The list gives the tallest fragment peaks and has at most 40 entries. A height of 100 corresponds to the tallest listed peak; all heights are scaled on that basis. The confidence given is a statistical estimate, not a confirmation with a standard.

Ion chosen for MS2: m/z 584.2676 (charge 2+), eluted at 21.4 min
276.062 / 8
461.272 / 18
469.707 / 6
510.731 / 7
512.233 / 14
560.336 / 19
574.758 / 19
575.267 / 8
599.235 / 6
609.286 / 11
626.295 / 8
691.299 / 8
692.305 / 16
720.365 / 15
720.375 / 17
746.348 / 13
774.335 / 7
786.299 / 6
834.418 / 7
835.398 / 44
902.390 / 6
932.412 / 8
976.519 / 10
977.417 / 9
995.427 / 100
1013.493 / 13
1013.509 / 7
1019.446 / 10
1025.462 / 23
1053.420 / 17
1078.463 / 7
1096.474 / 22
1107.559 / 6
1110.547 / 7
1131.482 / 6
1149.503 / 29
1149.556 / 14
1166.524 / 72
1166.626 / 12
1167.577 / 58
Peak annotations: 461.272 -> y4; 560.336 -> y5 +V; 720.375 -> y6 +C[Carbamidomethyl]; 835.398 -> y7 +D; 995.427 -> y8 +C[Carbamidomethyl]; 1096.474 -> y9 +T; 977.417 -> y8-H2O; 1078.463 -> y9-H2O
Peptide: ATC[Carbamidomethyl]DC[Carbamidomethyl]VNSIK (secure, 99%)
Modifications: carbamidomethylation on C3 and carbamidomethylation on C5
Chemical formula: C45H78N14O18S2
Mass error: +12.5 ppm
Share of listed intensity explained: 34%
Cleavages seen: 6 of 9
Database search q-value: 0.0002

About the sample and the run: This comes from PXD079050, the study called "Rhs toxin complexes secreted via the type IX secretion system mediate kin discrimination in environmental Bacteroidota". Species sampled: Chryseobacterium nematophagum. The protease used was trypsin. MS used: timsTOF HT.